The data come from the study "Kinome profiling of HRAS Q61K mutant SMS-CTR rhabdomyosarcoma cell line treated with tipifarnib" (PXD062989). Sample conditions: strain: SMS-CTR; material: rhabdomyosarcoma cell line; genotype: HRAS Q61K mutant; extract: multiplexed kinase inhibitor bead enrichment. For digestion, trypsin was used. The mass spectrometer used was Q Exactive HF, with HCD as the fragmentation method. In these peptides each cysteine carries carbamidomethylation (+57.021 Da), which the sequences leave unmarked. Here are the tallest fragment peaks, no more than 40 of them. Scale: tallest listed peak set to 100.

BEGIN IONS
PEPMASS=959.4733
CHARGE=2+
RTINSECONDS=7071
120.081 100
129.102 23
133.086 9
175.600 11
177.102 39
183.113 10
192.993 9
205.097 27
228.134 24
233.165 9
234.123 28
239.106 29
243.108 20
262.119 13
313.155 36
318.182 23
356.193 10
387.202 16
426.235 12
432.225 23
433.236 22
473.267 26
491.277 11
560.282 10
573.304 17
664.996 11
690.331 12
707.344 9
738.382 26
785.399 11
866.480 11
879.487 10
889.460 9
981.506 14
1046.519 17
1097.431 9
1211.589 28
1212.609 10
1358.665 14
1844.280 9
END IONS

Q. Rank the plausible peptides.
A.
1. GFLNQFTEDKPTLNFF (99%)

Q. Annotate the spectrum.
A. imm. F at 120.081, a2 at 177.102, b2 at 205.097, internal-LN at 228.134, internal-NF-CO at 234.123, internal-NQ at 243.108, internal-NF at 262.119, y2 at 313.155, b3 at 318.182, internal-LNQ at 356.193, internal-PTLN at 426.235, b4 at 432.225, b5 at 560.282, internal-PTLNF at 573.304, b6-NH3 at 690.331, y6 at 738.382, y7 at 866.480, y8 at 981.506, y10 at 1211.589, y11 at 1358.665

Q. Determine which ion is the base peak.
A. The peak at m/z 120.081 comes from imm. F, that is, the immonium ion of phenylalanine.